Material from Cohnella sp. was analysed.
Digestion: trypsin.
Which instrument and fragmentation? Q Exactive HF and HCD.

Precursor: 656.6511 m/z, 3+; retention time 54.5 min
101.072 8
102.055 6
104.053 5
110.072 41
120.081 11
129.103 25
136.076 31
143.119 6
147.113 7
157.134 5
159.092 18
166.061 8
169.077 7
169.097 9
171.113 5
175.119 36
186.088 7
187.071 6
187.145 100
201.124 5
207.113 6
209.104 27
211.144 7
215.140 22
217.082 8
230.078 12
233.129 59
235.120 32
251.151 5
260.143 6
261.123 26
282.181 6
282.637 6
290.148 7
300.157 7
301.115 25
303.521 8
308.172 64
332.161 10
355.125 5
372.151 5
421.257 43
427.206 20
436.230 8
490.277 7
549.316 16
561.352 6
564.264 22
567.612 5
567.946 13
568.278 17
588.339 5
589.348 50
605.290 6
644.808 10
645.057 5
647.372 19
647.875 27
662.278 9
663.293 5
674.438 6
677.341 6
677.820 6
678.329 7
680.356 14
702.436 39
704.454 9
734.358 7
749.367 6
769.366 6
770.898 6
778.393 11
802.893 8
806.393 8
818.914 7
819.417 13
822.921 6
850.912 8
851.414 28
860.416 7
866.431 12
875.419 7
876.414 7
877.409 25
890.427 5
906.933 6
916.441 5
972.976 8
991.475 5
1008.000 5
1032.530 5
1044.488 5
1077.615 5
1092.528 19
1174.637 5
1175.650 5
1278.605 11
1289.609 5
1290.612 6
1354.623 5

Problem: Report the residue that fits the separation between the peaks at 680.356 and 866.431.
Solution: The gap amounts to 186.075; the matching residue is tryptophan (W) at residue mass 186.079.

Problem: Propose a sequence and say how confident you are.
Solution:
  TISEMKGEPEWMLNFR [very high]

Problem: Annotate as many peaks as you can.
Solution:
187.145 → a2
175.119 → y1
877.409 → y14++
215.140 → b2
1092.528 → y8
159.092 → immonium W
549.316 → y4
680.356 → y5
866.431 → y6
120.081 → immonium F
1278.605 → y10
436.230 → y3
876.414 → b8
102.055 → immonium E
769.366 → y12++
104.053 → immonium M

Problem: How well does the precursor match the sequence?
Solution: By calculation the m/z is 656.6500, which means an error of +1.7 ppm.

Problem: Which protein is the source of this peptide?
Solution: Fe-S cluster assembly protein SufB (sufB, A0ABT6TD87, Cohnella hashimotonis), residues 36 to 51.

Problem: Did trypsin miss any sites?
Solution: Yes, 1; the enzyme did not cut after K6.

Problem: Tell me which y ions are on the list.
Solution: y1, y3, y4, y5, y6, y8, y10, y12 and y14.